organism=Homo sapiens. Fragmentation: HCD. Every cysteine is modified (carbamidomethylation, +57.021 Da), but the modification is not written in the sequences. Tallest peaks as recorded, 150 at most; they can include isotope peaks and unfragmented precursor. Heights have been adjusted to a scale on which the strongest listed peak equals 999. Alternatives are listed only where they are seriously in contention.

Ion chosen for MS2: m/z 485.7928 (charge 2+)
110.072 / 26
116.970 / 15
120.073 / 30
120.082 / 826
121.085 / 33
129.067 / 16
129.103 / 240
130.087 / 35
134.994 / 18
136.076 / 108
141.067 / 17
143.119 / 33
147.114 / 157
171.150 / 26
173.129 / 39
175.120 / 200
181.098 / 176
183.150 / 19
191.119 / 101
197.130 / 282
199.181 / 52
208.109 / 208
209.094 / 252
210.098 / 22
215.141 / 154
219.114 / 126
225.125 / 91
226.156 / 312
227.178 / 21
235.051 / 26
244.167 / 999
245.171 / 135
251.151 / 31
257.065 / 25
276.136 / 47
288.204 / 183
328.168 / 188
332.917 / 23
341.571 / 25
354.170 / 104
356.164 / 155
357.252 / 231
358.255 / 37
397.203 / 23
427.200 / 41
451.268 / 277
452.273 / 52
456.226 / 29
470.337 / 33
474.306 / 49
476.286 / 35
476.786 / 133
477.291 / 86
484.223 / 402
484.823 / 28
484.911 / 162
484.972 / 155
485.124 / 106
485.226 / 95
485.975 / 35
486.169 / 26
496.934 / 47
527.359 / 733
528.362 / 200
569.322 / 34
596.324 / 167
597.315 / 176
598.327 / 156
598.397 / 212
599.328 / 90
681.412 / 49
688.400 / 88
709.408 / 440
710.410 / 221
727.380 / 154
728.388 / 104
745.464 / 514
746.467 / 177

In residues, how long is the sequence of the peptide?
Length: 9 residues.

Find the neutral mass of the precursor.
First m/z − 1.00728, then × 2: 969.571 Da.

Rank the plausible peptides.
  QPFAGLLPK 99%

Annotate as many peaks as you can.
120.08 F immonium, 121.09 F immonium M+1, 129.07 int. AG, 129.10 y1-H2O, 130.09 y1-NH3, 147.11 y1, 191.12 int. FA-CO, 199.18 int. LL-CO, 208.11 b2-H2O, 209.09 b2-NH3, 210.10 b2-NH3 M+1, 219.11 int. FA, 226.16 y2-H2O, 227.18 int. LL, 244.17 y2, 245.17 y2 M+1, 276.14 int. FAG, 356.16 b3-NH3, 357.25 y3, 358.26 y3 M+1, 427.20 b4-NH3, 470.34 y4, 476.79 precursor-H2O^2+, 477.29 precursor-H2O^2+ M+1, 527.36 y5, 528.36 y5 M+1, 596.32 b6-H2O, 598.40 y6, 709.41 b7-H2O, 710.41 b7-H2O M+1, 745.46 y7, 746.47 y7 M+1